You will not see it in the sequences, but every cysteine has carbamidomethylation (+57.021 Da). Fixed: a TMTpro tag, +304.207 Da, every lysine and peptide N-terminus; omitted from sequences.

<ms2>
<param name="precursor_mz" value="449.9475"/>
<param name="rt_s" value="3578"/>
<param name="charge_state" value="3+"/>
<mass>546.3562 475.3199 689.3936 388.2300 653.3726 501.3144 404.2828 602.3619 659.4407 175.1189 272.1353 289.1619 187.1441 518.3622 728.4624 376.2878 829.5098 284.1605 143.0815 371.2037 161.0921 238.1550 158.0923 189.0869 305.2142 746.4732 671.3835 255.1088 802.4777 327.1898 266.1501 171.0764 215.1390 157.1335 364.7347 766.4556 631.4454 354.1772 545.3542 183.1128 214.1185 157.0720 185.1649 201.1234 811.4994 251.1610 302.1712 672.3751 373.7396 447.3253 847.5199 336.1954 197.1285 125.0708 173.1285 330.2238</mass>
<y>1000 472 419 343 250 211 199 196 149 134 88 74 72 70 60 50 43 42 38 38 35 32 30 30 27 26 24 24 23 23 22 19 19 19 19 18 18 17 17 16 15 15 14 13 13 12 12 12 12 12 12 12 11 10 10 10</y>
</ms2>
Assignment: VAAISTIVNR
Conf.: confident, 99%
Formula: C53[13C]7H107N15[15N]2O17
Calculated mass: 1346.8206 Da
Precursor mass error: +0.0 ppm
Matched intensity: 89%
Backbone bonds with an ion: 9 of 9
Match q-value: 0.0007
Protein match: Calcium-independent phospholipase A2-gamma (Pnpla8, Q8K1N1)
Protein's organism: Mus musculus
Annotation: 143.0815 int. AA; 158.0923 y1-NH3; 161.0921 int. ST-CO; 171.0764 int. ST-H2O; 173.1285 int. IS-CO; 175.1189 y1; 183.1128 int. IS-H2O; 187.1441 int. TI-CO; 189.0869 int. ST; 197.1285 int. TI-H2O; 201.1234 int. IS; 214.1185 int. VN; 215.1390 int. TI; 251.1610 y4++; 272.1353 y2-NH3; 284.1605 int. IST-H2O; 289.1619 y2; 302.1712 int. IST; 305.2142 whole tag; 336.1954 y6-H2O++; 371.2037 y3-NH3; 376.2878 a1; 388.2300 y3; 404.2828 b1; 447.3253 a2; 475.3199 b2; 501.3144 y4; 518.3622 a3; 546.3562 b3; 602.3619 y5; 631.4454 a4; 659.4407 b4; 671.3835 y6-H2O; 689.3936 y6; 728.4624 b5-H2O; 746.4732 b5; 802.4777 y7; 829.5098 b6-H2O; 847.5199 b6

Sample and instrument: Sampled organism(s): Mus musculus. Conditions of this sample: extract: streptavidin-enriched biotinylated proteins; fraction: fraction 10. The peptides result from digestion with trypsin. Fragmentation used: HCD.